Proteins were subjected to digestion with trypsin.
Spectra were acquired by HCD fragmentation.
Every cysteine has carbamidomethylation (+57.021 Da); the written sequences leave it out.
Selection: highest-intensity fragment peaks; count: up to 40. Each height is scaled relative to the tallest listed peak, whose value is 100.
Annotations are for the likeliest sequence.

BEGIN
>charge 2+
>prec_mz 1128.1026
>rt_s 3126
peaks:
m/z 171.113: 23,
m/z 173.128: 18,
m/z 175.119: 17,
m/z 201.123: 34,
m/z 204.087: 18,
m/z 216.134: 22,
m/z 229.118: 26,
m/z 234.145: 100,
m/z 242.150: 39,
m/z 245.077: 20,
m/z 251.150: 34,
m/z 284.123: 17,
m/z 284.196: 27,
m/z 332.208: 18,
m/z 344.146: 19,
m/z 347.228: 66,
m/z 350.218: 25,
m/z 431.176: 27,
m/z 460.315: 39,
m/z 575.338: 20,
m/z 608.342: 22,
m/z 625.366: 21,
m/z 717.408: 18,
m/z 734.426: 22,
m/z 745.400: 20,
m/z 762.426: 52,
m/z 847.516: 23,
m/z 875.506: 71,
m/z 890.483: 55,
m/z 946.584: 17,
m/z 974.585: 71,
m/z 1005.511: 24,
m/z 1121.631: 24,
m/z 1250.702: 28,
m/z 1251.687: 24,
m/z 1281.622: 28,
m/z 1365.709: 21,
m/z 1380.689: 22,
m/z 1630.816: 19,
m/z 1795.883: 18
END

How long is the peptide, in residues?
It contains 20 residues.

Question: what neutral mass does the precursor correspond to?
2254.191 Da, i.e. (m/z − 1.00728) × 2.

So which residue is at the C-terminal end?
It is lysine (K).

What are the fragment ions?
b2 at 171.113; LS-CO internal at 173.128; LS internal at 201.123; y2-H2O at 216.134; VE internal at 229.118; y2 at 234.145; LQ internal at 242.150; EN(+0.98) internal at 245.077; HL internal at 251.150; b3 at 284.196; VED internal at 344.146; y3 at 347.228; VHL internal at 350.218; EN(+0.98)SV internal at 431.176; y4 at 460.315; y5 at 575.338; b6-NH3 at 608.342; b6 at 625.366; a7 at 734.426; b7-NH3 at 745.400; b7 at 762.426; a8 at 847.516; b8 at 875.506; y8 at 890.483; a9 at 946.584; b9 at 974.585; y9 at 1005.511; b11 at 1250.702; y11 at 1281.622; b12 at 1365.709; y12 at 1380.689; y14 at 1630.816; b16 at 1795.883

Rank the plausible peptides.
GLLQNVHLVFEN(+0.98)SVEDILSK - 0.99